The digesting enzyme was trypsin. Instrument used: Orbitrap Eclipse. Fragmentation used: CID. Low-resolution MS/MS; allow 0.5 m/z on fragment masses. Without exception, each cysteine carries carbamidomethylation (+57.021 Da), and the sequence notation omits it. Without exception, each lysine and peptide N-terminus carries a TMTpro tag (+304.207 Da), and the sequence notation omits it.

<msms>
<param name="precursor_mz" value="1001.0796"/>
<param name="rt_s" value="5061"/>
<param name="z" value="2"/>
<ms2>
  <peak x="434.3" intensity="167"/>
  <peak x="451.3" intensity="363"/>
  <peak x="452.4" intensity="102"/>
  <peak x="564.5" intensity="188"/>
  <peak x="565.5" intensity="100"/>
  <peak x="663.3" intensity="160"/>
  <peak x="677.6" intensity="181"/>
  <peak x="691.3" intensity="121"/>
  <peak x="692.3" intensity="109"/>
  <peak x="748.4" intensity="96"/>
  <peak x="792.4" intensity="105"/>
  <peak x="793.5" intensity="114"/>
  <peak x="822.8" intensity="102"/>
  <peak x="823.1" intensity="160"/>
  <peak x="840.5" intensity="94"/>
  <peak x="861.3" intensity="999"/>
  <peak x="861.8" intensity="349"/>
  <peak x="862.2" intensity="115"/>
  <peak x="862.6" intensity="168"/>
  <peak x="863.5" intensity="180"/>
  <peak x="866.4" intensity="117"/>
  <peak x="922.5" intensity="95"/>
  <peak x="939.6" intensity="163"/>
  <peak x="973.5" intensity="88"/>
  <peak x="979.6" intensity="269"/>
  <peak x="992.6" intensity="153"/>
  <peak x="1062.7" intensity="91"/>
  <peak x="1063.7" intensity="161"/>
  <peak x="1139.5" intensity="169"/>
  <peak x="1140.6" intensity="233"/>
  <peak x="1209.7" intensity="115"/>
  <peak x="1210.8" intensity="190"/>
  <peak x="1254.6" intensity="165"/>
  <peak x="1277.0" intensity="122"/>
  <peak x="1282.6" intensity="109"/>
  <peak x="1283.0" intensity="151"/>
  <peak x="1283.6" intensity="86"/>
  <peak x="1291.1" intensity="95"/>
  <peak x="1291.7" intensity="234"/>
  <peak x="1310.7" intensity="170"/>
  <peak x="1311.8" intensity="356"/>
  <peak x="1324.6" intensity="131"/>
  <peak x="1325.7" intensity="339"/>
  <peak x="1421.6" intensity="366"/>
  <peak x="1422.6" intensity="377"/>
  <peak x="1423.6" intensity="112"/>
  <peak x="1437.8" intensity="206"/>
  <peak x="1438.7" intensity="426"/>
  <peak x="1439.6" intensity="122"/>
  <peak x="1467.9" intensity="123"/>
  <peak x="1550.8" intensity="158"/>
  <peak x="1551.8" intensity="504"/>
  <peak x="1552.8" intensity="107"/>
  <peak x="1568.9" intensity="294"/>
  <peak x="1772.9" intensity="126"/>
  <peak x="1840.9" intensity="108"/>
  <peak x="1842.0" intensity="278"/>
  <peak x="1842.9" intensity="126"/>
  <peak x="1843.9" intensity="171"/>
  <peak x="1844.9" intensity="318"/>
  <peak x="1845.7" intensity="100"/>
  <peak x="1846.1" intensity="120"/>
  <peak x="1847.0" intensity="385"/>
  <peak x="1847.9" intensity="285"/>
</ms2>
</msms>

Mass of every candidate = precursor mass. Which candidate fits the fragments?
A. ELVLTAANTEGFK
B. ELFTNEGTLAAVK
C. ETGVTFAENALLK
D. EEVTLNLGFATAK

Result: C, ETGVTFAENALLK.

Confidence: 99%
Matched peaks:
434.3 b1
451.3 y1
452.4 y1 M+1
564.5 y2
663.3 a4
677.6 y3
691.3 b4
748.4 y4
792.4 b5
939.6 b6
1062.7 y7
1139.5 b8
1209.7 y8
1310.7 y9
1324.6 b10
1437.8 b11
1550.8 b12